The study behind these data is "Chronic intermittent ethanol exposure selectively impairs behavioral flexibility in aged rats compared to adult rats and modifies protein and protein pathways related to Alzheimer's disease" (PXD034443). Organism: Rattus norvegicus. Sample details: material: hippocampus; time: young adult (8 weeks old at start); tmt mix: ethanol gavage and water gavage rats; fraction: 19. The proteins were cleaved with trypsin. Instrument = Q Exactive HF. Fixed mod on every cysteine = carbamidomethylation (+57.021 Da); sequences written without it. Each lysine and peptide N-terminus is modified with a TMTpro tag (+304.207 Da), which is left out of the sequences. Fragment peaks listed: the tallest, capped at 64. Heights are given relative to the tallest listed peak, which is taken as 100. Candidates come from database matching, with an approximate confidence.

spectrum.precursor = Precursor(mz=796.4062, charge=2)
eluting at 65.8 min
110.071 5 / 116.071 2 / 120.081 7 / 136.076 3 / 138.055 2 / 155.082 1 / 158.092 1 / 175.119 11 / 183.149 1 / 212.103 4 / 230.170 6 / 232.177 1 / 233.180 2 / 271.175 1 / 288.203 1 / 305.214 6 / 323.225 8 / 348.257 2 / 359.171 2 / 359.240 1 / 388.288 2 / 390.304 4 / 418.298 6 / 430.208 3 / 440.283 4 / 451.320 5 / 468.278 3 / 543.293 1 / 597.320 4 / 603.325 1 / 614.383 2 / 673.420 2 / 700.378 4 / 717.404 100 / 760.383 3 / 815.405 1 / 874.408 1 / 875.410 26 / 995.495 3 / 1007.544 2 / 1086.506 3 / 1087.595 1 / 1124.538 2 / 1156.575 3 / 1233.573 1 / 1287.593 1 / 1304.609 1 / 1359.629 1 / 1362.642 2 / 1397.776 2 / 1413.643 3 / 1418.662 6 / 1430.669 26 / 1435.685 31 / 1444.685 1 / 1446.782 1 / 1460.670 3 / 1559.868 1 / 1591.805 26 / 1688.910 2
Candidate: YEYDPNFAIR
Estimated confidence: 99%
Formula: C68[13C]7H107N15[15N]2O21
Monoisotopic mass: 1590.8003 Da
Bonds covered: 8 of 9
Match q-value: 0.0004
From protein: 5'-nucleotidase domain containing 3 (Nt5dc3, D3ZAI6)
Protein positions: 137-146
Taxon: Rattus norvegicus
Measured neutral mass: 1590.798 Da
Residues whose order the peaks leave open: P5-N6
Peak labels:
y6 717.404
b4 875.410
prec 1591.805
y1 175.119
imm. F 120.081
whole tag 305.214
b2 597.320
y6-NH3 700.378
a1 440.283
int. PN 212.103
b6 1086.506
imm. Y 136.076
b1 468.278
int. PNFA 430.208
y8 995.495
b3 760.383
int. PNF 359.171
y9 1124.538
b8-NH3 1287.593
int. PNFAI 543.293
b8 1304.609
y5-NH3 603.325
y3 359.240
y1-NH3 158.092
y2 288.203
y7-NH3 815.405
b7 1233.573
y2-NH3 271.175